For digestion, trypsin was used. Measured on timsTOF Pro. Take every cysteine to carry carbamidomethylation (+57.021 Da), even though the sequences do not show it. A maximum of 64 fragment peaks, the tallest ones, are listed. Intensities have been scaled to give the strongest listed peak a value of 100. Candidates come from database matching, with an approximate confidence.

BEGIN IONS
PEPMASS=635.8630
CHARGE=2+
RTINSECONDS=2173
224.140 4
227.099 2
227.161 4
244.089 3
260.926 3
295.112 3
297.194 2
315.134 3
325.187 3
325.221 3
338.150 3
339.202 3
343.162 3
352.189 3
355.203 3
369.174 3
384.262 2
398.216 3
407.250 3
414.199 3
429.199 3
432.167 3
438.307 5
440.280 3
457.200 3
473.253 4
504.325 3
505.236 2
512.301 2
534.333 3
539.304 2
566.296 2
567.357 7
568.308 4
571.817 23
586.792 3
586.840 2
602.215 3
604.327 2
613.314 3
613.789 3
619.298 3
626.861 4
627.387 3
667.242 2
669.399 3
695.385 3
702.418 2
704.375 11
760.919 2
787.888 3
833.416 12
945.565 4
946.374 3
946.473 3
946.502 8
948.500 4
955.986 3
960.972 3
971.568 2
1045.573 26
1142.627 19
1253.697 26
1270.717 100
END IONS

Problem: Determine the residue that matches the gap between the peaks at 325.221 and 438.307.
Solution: Measured gap 113.086 versus residue mass 113.084: a match to leucine or isoleucine (L/I).

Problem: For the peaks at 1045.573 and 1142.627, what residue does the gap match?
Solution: The gap is 97.054, which matches proline (P), residue mass 97.053.

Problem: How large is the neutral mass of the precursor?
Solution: (m/z − 1.00728) × 2 = 1269.711 Da.

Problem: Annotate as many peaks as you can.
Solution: 704.38 y5; 833.42 y6; 946.50 y7; 1045.57 y8; 1142.63 y9; 571.82 y9++; 325.22 b3; 438.31 b4; 567.36 b5; 626.86 precursor-H2O++; 1270.72 precursor

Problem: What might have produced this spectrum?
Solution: KPVLETWLER
P(correct): 99%

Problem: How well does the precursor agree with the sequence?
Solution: Calc. m/z 635.8613, error +2.6 ppm.